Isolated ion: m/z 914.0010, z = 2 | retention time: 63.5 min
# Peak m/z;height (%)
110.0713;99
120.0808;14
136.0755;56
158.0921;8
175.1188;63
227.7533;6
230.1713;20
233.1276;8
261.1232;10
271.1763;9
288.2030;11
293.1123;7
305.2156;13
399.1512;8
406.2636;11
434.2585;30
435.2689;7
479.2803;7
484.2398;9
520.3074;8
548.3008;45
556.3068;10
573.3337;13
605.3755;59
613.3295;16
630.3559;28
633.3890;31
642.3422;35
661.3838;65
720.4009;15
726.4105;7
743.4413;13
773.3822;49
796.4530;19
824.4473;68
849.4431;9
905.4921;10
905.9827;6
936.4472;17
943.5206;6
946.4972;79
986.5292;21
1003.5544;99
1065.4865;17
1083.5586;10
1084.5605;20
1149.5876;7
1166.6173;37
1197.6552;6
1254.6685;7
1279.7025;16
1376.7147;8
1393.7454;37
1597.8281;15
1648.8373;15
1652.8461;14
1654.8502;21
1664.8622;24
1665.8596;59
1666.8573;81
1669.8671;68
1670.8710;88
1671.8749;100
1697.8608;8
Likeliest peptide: (tmtpro)-ENLYPYLGPSTLR
Confidence: 0.99
Elemental formula: C78[13C]7H132N18[15N]2O24 | Error: -1.3 ppm | Bonds covered: 9 of 12 | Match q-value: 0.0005 | Measured neutral mass: 1825.987 Da
Peak annotations:
ion	m/z
y1	175.1188
y2	288.2030
y5	573.3337
y6	630.3559
y7	743.4413
y9	1003.5544
y10	1166.6173
y11	1279.7025
y12	1393.7454
b1	434.2585
b2	548.3008
b3	661.3838
b4	824.4473
b6	1084.5605
b7	1197.6552
b8	1254.6685
y1-NH3	158.0921
y2-NH3	271.1763
y5-NH3	556.3068
y6-NH3	613.3295
y7-NH3	726.4105
y9-NH3	986.5292
y10-NH3	1149.5876
y12-NH3	1376.7147
a1	406.2636
a2	520.3074
a3	633.3890
a4	796.4530
precursor-NH3^2	905.4921
int(YP-CO)	233.1276
int(YP)	261.1232
imm Y	136.0755
cleaved tag	305.2156

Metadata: The sample material stems from Homo sapiens. Experimental condition: material: cells. The enzyme used for digestion was trypsin. Note that fragmentation was by HCD.